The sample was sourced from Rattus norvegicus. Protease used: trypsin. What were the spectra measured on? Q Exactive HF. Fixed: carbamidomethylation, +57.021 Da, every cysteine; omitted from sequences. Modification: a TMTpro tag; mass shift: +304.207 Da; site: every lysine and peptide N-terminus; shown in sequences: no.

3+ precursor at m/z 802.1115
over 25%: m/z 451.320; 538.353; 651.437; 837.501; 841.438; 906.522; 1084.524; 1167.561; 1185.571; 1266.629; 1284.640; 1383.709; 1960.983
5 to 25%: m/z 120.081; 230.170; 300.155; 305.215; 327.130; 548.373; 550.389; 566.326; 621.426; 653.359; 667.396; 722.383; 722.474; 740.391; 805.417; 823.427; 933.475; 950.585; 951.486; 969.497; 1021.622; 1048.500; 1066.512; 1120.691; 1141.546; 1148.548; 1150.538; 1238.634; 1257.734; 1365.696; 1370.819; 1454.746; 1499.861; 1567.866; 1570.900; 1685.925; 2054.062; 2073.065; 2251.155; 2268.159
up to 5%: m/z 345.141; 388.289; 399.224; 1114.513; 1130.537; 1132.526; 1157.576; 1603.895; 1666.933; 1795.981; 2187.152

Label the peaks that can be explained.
[(451.32, "y1"), (538.35, "y2"), (651.44, "y3"), (722.47, "y4"), (837.50, "y5"), (950.59, "y6"), (1021.62, "y7"), (1120.69, "y8"), (566.33, "b3"), (653.36, "b4"), (740.39, "b5"), (841.44, "b6"), (969.50, "b7"), (1084.52, "b8"), (1185.57, "b9"), (1284.64, "b10"), (1383.71, "b11"), (1454.75, "b12"), (722.38, "b5-H2O"), (823.43, "b6-H2O"), (951.49, "b7-H2O"), (1066.51, "b8-H2O"), (1167.56, "b9-H2O"), (1266.63, "b10-H2O"), (1365.70, "b11-H2O"), (1157.58, "a9"), (300.16, "int ALD"), (327.13, "int TQD-H2O"), (345.14, "int TQD"), (399.22, "int VALD"), (120.08, "immonium F"), (305.22, "tag ion")]

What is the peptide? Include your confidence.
{"GGFSSTQDTVVALDALSK": 0.99}

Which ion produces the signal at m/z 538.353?
The ion y2 accounts for m/z 538.353: the last 2 residues (SK), charge 1+.

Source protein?
Alpha-1-inhibitor 3 (A1i3, P14046), residues 1249 to 1266 (not unique: other genes encoding it, 4).

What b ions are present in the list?
b3, b4, b5, b6, b7, b8, b9, b10, b11 and b12.